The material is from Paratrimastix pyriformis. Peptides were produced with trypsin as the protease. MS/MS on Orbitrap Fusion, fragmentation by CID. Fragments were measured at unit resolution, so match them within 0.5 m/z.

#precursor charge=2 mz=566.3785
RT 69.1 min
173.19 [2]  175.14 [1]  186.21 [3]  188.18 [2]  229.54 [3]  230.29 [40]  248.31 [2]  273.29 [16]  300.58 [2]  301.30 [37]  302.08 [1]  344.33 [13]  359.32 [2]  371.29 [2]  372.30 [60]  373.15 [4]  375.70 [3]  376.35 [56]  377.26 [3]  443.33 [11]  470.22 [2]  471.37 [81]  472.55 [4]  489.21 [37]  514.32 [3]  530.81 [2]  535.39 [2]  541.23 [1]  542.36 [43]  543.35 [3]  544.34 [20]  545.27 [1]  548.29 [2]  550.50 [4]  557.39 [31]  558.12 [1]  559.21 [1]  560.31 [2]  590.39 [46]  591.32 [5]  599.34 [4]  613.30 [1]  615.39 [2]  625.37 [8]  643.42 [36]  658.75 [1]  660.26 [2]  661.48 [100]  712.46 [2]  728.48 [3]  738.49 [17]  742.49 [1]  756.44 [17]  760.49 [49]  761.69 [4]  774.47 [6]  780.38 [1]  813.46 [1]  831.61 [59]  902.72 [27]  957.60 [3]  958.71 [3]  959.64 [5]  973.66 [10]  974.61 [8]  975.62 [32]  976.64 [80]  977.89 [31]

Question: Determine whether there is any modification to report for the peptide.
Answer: Yes, it bears a TMT 6/10/11-plex tag on the N-terminus and a TMT 6/10/11-plex tag on K7.

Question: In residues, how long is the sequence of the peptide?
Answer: Its length is 7 residues.

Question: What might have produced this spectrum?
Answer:
1. (+229.16)-AAASLLK(+229.16) (prob. 90%)

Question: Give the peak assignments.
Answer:
| m/z | ion |
|---|---|
| 273.29 | a1 |
| 301.30 | b1 |
| 344.33 | a2 |
| 372.30 | b2 |
| 373.15 | b2 M+1 |
| 376.35 | y1 |
| 377.26 | y1 M+1 |
| 443.33 | b3 |
| 471.37 | y2-H2O |
| 472.55 | y2-H2O M+1 |
| 489.21 | y2 |
| 557.39 | precursor-H2O^2+ |
| 615.39 | a5 |
| 625.37 | b5-H2O |
| 643.42 | b5 |
| 728.48 | a6 |
| 738.49 | b6-H2O |
| 756.44 | b6 |
| 760.49 | y5 |
| 831.61 | y6 |

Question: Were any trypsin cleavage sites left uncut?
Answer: It has none.

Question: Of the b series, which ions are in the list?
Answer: b1, b2, b3, b5 and b6.